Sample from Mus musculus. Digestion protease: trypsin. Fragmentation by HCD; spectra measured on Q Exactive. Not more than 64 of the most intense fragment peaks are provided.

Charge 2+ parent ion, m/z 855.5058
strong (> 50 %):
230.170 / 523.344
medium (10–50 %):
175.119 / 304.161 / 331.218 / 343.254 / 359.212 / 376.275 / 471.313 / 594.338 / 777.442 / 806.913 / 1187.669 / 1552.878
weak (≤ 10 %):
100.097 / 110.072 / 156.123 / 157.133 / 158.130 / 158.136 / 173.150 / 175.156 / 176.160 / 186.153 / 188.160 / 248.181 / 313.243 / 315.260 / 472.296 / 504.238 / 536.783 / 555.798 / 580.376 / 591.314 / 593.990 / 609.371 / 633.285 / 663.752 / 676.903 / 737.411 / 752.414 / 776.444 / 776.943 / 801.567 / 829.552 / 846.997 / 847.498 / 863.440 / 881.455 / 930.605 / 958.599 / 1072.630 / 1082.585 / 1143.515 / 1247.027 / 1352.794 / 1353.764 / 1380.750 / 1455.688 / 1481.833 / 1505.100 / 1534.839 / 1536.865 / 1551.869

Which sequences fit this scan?
(tmt)-EIK(tmt)ENDFK(tmt) (confidence 99%)

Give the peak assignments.
230.17 [intact tag] | 523.34 [y2] | 1187.67 [b6] | 359.21 [b1] | 376.28 [y1] | 594.34 [b6²⁺] | 331.22 [a1] | 829.55 [b3] | 752.41 [y4] | 472.30 [b2] | 881.46 [y5] | 1072.63 [b5] | 863.44 [y5-H2O] | 847.50 [precursor-NH3²⁺+i] | 958.60 [b4] | 847.00 [precursor-NH3²⁺] | 930.61 [a4] | 801.57 [a3]